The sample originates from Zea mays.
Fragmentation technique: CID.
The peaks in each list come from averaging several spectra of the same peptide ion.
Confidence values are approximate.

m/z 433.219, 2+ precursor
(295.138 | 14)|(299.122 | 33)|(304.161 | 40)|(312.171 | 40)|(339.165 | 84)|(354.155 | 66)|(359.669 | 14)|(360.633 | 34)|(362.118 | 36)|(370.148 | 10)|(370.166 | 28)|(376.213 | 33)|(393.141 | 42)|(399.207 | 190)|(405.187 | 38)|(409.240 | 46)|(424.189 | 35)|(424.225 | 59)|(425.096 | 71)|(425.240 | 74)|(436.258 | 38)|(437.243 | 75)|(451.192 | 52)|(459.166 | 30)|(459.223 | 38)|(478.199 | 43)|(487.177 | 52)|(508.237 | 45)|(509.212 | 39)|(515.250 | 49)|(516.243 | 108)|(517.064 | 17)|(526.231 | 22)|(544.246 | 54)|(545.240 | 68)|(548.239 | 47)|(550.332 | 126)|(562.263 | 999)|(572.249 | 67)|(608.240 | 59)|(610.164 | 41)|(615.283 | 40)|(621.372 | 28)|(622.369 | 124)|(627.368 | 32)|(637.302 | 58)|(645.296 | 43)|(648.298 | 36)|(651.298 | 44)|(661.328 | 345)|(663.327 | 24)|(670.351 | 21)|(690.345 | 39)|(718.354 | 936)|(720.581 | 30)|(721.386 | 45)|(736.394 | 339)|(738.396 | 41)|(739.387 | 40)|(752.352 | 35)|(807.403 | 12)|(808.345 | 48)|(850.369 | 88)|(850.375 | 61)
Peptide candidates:
1) FGVYSHR (99%)
PTMs: none
Elemental formula: C40H56N12O10
Theoretical neutral mass: 864.4242 Da
Share of listed intensity explained: 48%
Bond coverage: 5 of 6
Labelled peaks: 295.138 is y2-NH3, 304.161 is b3, 312.171 is y2, 359.669 is y6^2, 399.207 is y3, 544.246 is y4-H2O, 545.240 is y4-NH3, 562.263 is y4, 661.328 is y5, 718.354 is y6